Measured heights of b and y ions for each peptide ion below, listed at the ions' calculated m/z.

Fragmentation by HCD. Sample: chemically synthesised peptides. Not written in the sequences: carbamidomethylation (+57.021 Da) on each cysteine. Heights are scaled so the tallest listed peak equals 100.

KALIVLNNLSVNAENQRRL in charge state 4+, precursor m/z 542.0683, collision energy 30
132.102 9% y1
200.139 2% b2
313.223 2% b3
426.307 8% b4
433.777 4% b8²⁺
443.746 2% y7²⁺
500.768 16% y8²⁺
525.376 18% b5
550.302 24% y9²⁺
593.818 100% y10²⁺
638.460 7% b6
650.360 16% y11²⁺
707.381 12% y12²⁺
752.503 5% b7
764.403 9% y13²⁺
820.945 1% y14²⁺
866.546 11% b8

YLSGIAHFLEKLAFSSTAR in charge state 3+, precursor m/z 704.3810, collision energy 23
277.155 33% b2
668.336 33% y6
686.885 33% b12²⁺
722.403 33% b13²⁺
739.373 33% y7
789.425 33% y14²⁺
917.994 100% y17²⁺

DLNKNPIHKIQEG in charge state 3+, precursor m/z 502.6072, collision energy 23
229.118 15% b2
341.680 30% b6²⁺
356.193 25% y6²⁺
398.222 10% b7²⁺
461.261 10% y8²⁺
466.751 5% b8²⁺
471.256 15% b4
574.320 15% y5
582.330 15% y10²⁺
585.299 55% b5
587.341 5% b10²⁺
639.352 70% y11²⁺
651.370 25% b11²⁺
682.352 10% b6
711.378 100% y6
795.436 10% b7

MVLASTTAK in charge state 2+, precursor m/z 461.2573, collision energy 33
147.113 12% y1
218.150 10% y2
231.116 35% b2
319.198 17% y3
344.200 3% b3
420.245 12% y4
507.277 29% y5
578.314 51% y6
691.398 100% y7
790.467 17% y8

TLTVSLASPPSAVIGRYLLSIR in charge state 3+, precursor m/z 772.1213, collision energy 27
175.119 3% y1
215.139 15% b2
316.187 12% b3
415.255 1% b4
502.287 3% b5
615.371 2% b6
686.408 2% b7
722.935 2% y13²⁺
771.462 63% y14²⁺
814.978 85% y15²⁺
850.496 100% y16²⁺
907.038 39% y17²⁺
950.554 98% y18²⁺
1000.089 28% y19²⁺
1050.612 28% y20²⁺